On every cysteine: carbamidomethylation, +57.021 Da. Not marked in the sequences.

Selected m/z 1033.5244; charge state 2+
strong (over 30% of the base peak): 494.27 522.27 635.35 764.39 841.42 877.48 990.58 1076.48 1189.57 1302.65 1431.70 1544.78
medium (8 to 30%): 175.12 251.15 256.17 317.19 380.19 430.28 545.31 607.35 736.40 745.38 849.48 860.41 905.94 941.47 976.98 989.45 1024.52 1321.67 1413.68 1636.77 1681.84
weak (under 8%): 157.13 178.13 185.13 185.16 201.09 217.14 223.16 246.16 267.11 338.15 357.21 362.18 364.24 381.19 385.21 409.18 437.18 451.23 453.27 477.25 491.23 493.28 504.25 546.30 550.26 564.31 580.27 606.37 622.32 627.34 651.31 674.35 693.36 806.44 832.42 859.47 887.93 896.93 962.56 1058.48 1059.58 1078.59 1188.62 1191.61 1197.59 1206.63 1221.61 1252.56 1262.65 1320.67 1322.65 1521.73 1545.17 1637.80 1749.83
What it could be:
1. IAAEHLEIISEDAEDLAAR, very high
Modifications: none | Theoretical neutral mass: 2065.0328 Da | Cleavages seen: 18 of 18 | Observed mass: 2065.034 Da | Residues whose order the peaks leave open: none
Peak annotations: 175.12 [y1]; 246.16 [y2]; 317.19 [y3]; 430.28 [y4]; 545.31 [y5]; 674.35 [y6]; 745.38 [y7]; 860.41 [y8]; 989.45 [y9]; 1076.48 [y10]; 1189.57 [y11]; 1302.65 [y12]; 1431.70 [y13]; 1544.78 [y14]; 1681.84 [y15]; 841.42 [y15 2+]; 905.94 [y16 2+]; 941.47 [y17 2+]; 976.98 [y18 2+]; 185.13 [b2]; 256.17 [b3]; 385.21 [b4]; 522.27 [b5]; 635.35 [b6]; 764.39 [b7]; 877.48 [b8]; 1206.63 [b11]; 1321.67 [b12]; 1521.73 [b14]; 1636.77 [b15]; 1058.48 [y10-H2O]; 1413.68 [y13-H2O]; 832.42 [y15-H2O 2+]; 896.93 [y16-H2O 2+]; 504.25 [b5-H2O]; 859.47 [b8-H2O]; 1059.58 [b10-H2O]; 1188.62 [b11-H2O]; 157.13 [a2]; 357.21 [a4]; 494.27 [a5]; 607.35 [a6]; 736.40 [a7]; 849.48 [a8]; 1024.52 [precursor-H2O 2+]; 201.09 [int. AE]; 223.16 [int. HL-CO]; 251.15 [int. HL]; 267.11 [int. EH]; 338.15 [int. AEH]; 362.18 [int. EHL-H2O]; 380.19 [int. EHL]; 409.18 [int. AAEH]; 451.23 [int. AEHL]; 493.28 [int. HLEI]

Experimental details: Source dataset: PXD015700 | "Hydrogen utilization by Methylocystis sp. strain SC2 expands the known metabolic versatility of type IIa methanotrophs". The sample was prepared from Methylocystis hydrogenophila. Sample details: strain: SC2; material: cells. The digesting enzyme was trypsin. MS used: Q Exactive.